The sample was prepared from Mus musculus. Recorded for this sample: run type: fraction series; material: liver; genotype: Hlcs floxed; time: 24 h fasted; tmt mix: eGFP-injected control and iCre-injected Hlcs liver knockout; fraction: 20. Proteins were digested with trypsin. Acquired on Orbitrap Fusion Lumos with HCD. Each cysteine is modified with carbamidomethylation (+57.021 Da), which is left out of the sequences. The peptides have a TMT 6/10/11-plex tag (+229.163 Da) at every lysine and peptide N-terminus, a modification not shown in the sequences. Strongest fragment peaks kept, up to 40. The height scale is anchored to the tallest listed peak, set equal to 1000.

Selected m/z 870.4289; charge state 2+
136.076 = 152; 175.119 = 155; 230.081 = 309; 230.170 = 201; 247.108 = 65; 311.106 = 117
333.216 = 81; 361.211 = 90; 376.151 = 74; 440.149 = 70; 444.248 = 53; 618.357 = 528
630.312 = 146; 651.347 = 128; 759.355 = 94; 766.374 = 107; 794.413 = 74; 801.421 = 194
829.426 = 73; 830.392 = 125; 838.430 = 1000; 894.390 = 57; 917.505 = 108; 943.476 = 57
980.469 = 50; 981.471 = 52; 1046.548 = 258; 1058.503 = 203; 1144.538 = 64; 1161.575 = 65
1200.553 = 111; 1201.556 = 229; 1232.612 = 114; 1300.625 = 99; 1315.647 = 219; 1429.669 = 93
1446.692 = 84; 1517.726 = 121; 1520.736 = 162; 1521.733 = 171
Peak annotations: y1 +R 175.119, y6 618.357, y9 +ALD 917.505, y10 +E 1046.548, y11 +D 1161.575, y12 +A 1232.612, b1 +M 361.211, b6 894.390, y11-NH3 1144.538, y13-CH4SO 1315.647, b2-CH4SO 444.248, b4-CH4SO 630.312, b5-CH4SO 759.355, b6-CH4SO 830.392, b7-CH4SO 943.476, b8-CH4SO 1058.503, a1 333.216, parent-CH4SO^2 838.430, whole tag 230.170
Likeliest peptide: MM[Oxidation]ADEALDSGLVSR, probable or M[Oxidation]MADEALDSGLVSR, outside chance
Calculated monoisotopic mass: 1738.8433 Da; Precursor error: -0.0 ppm; Share of listed intensity explained: 59%; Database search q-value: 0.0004; From protein: Delta(3,5)-Delta(2,4)-dienoyl-CoA isomerase, mitochondrial (Ech1, O35459); Location: 231-244; Organism: Mus musculus; Order not shown by the fragments: L7-D8, S9-S13